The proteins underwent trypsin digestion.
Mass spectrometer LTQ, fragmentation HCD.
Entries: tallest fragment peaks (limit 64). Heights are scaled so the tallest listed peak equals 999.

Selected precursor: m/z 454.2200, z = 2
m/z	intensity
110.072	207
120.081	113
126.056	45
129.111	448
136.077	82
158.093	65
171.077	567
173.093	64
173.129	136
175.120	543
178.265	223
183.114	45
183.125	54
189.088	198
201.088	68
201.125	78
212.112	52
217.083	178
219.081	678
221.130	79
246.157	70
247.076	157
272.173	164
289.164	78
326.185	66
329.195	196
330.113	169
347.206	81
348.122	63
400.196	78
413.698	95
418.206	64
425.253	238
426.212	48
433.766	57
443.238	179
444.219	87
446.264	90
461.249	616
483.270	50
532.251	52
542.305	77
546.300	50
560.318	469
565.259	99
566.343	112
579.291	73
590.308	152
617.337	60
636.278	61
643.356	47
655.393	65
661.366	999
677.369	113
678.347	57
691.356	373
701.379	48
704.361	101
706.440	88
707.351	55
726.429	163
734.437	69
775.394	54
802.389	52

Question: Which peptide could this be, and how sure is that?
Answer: DMTVNTAR
Posterior probability: 99%

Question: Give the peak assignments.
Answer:
y6+: 661.366
a2+: 219.081
y4+: 461.249
y1+: 175.120
y5+: 560.318
y3-H2O+: 329.195
y4-H2O+: 443.238
b3-H2O+: 330.113
b2+: 247.076
internal-TV-CO: 173.129
y4-NH3+: 444.219
y3+: 347.206
internal-TV: 201.125
y5-H2O+: 542.305
y2+: 246.157
y1-NH3+: 158.093
internal-TA: 173.093
b3+: 348.122
y6-H2O+: 643.356
internal-TV-H2O: 183.114

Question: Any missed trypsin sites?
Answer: No missed sites.

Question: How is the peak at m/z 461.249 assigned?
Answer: The signal at m/z 461.249 is annotated y4+: the last 4 residues (NTAR), charge 1+.

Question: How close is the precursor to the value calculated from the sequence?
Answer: Referenced to the computed m/z of 454.2187, the error is +2.8 ppm.